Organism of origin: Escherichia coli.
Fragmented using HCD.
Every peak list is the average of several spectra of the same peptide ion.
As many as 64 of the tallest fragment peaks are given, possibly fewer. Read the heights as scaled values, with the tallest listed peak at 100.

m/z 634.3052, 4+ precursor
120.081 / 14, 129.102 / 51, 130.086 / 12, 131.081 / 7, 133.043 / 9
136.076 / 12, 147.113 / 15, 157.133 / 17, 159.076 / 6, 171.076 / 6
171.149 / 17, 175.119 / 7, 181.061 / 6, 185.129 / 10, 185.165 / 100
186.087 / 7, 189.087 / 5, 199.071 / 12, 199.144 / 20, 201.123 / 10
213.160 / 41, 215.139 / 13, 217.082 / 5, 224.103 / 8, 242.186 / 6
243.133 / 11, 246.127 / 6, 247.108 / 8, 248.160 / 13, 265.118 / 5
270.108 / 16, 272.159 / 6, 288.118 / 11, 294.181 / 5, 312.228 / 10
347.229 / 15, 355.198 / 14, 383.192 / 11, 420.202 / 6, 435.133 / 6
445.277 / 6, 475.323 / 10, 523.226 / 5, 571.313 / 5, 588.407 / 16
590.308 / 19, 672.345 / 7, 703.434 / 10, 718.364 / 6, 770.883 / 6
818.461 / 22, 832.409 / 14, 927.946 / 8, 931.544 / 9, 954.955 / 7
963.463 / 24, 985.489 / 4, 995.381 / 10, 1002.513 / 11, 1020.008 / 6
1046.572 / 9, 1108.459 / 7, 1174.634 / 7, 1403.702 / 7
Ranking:
#1 EYC(cam)IKPMN(deam)C(cam)PGHVQIFNQGLK, 0.40
#2 EYC(cam)IKPMNC(cam)PGHVQIFN(deam)QGLK, 0.20
Peak identities for the leading candidate:
| m/z | ion |
|---|---|
| 120.08 | immonium F |
| 129.10 | y1-H2O |
| 130.09 | y1-NH3 |
| 133.04 | immonium C(cam) |
| 136.08 | immonium Y |
| 147.11 | y1 |
| 242.19 | y2-H2O |
| 265.12 | a2 |
| 435.13 | b3-H2O |
| 445.28 | y4 |
| 1046.57 | y9 |